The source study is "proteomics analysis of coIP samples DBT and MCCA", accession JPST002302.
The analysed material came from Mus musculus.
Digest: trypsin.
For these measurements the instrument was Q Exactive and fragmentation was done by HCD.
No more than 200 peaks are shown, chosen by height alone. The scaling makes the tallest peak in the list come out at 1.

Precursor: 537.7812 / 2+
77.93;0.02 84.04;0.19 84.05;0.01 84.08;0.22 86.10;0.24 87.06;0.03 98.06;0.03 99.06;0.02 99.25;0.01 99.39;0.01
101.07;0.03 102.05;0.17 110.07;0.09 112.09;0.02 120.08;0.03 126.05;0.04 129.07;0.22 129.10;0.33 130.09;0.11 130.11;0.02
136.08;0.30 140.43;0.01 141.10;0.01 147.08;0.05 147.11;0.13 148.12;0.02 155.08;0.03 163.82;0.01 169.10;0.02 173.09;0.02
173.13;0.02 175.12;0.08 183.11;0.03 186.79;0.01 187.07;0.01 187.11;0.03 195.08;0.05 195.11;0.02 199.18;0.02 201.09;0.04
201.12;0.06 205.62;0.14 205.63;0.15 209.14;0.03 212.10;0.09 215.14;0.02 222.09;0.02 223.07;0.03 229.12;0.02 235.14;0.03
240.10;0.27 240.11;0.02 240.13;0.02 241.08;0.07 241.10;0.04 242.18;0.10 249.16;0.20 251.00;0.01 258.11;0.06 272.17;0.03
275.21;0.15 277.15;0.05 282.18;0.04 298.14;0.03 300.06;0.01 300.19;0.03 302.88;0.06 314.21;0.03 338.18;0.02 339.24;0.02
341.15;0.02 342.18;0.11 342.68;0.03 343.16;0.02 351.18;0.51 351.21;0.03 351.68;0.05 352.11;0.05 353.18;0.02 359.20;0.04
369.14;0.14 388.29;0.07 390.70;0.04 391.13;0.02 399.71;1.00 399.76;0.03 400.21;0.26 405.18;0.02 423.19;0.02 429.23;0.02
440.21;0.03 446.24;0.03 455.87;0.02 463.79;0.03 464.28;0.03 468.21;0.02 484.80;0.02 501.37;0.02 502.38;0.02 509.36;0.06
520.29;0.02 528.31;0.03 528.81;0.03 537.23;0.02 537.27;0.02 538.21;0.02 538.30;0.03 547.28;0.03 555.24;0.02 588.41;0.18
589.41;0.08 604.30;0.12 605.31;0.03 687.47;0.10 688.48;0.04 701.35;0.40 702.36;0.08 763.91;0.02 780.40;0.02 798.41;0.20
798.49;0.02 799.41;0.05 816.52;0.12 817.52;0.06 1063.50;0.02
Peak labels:
175.12	y1 +R
359.20	y3 +PS
446.24	y4 +S
547.28	y5 +T
604.30	y6 +G
701.35	y7 +P
351.18	y7^2
798.41	y8 +P
399.71	y8^2
277.15	b2 +LY
342.18	y3-17
780.40	y8-18
390.70	y8-18^2
249.16	a2
155.08	internal PG
195.11	internal PP
343.16	internal PGTS
353.18	internal PPGT
440.21	internal PPGTS
86.10	L/I immonium
112.09	R-17 immonium
136.08	Y immonium
351.68	y7^2 isotope
400.21	y8^2 isotope
605.31	y6 isotope
702.36	y7 isotope
799.41	y8 isotope
Sequence: LYPPGTSPSR
Match confidence: 99%
Modified residues: none | Chemical formula: C48H75N13O15 | Calculated monoisotopic mass: 1073.5506 Da | Intensity explained: 43% | Bond coverage: 7 of 9 | Residues whose order the peaks leave open: L1-Y2, P8-S9